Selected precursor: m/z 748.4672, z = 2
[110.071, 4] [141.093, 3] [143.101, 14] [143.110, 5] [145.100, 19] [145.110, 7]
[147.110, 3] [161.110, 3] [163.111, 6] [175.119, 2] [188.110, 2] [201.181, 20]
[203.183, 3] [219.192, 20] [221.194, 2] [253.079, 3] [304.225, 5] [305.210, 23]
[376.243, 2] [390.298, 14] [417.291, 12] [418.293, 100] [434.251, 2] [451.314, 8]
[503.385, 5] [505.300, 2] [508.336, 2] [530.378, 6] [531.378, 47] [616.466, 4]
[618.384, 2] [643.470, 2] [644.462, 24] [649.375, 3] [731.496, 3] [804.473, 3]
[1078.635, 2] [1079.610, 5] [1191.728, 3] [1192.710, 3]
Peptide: [iTRAQ8plex]-ISLADVAAK[iTRAQ8plex] (uncertain)
Peak labels: y1 +K[iTRAQ8plex] at 451.31, y8 at 1078.64, b1 +[iTRAQ8plex]-I at 418.29, b5 at 804.47, a1 at 390.30

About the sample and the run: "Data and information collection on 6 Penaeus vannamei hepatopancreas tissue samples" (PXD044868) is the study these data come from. The specimen is from Penaeus vannamei. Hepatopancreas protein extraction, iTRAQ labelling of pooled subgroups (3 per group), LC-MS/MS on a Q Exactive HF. Experimental condition: material: hepatopancreas; treatment: white spot syndrome virus infection; time: 12 h post infection. enzyme=trypsin. MS used: Q Exactive HF.